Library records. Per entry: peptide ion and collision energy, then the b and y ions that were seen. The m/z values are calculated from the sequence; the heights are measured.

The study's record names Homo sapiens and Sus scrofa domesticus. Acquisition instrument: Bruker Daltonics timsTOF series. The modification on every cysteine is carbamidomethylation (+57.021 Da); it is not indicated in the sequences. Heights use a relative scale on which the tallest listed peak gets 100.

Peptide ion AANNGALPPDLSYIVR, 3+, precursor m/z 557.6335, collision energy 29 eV
274.187 36 y2
387.271 19 y3
428.189 52 b5
481.769 41 y8++
499.226 6 b6
530.295 100 y9++
550.335 36 y4
612.310 19 b7
637.367 35 y5
750.451 27 y6
865.478 6 y7
962.531 45 y8

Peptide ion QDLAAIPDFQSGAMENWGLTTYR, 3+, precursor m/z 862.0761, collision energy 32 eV
357.177 40 b3
428.214 44 b4
439.230 50 y3
499.251 54 b5
505.756 70 y8++
540.278 43 y4
612.335 89 b6
635.798 70 y10++
653.362 29 y5
710.383 81 y6
743.343 100 y13++
824.415 28 b8
896.462 35 y7
986.947 49 y17++
1010.505 50 y8
1270.589 38 y10

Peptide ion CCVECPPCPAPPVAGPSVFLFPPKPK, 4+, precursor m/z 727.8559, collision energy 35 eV
244.166 91 y2
321.069 85 b2
372.261 46 y3
420.137 76 b3
469.313 42 y4
549.180 52 b4
566.366 78 y5
709.210 100 b5
713.434 74 y6
790.964 92 y15++
806.263 55 b6
839.490 92 y16++
923.535 66 y18++
1384.799 50 y13
1580.920 41 y15

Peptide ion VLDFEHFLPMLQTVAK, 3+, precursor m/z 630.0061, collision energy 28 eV
317.218 33 y3
328.187 36 b3
444.716 52 b7++
501.258 22 b8++
546.325 28 y5
659.409 45 y6
741.357 32 b6
780.916 21 y13++
790.449 38 y7
838.429 100 y14++
887.502 46 y8
888.425 17 b7
894.971 82 y15++
1000.586 25 y9
1001.509 30 b8
1098.562 28 b9

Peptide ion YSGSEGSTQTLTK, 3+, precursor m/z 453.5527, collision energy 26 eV
248.160 69 y2
395.156 64 b4
462.292 100 y4
524.199 36 b5
590.351 58 y5
691.398 82 y6
778.430 58 y7
835.452 57 y8
964.495 43 y9

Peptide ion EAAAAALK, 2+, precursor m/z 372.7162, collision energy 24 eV
331.234 68 y3
402.271 65 y4
414.198 4 b5
473.308 100 y5
544.345 85 y6
615.382 29 y7

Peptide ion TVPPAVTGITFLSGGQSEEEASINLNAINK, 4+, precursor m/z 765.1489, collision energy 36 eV
445.277 47 y4
466.266 90 b5
559.320 85 y5
672.404 100 y6
723.404 59 b8
786.447 37 y7
930.950 87 y18++
986.563 57 y9
1057.600 90 y10
1084.604 63 b11

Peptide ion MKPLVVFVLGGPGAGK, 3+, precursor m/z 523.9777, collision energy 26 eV
328.690 49 y8++
429.246 59 y5
451.758 82 y10++
457.780 53 b8++
470.280 58 b4
486.267 100 y6
543.289 88 y7
569.348 25 b5
656.373 55 y8
668.416 74 b6
755.441 23 y9
815.485 24 b7
902.509 71 y10
914.553 50 b8

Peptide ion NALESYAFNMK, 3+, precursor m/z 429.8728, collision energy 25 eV
278.153 53 y2
299.171 55 b3
392.196 22 y3
428.214 31 b4
515.246 6 b5
539.265 38 y4
551.766 63 y9++
610.302 100 y5
773.365 31 y6
860.397 38 y7
989.440 53 y8

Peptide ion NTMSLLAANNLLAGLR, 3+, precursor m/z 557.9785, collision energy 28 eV
416.262 100 y4
434.170 17 b4
529.346 60 y5
642.430 64 y6
660.339 22 b6
731.376 35 b7
756.473 87 y7
802.413 52 b8
870.516 56 y8
1012.590 19 y10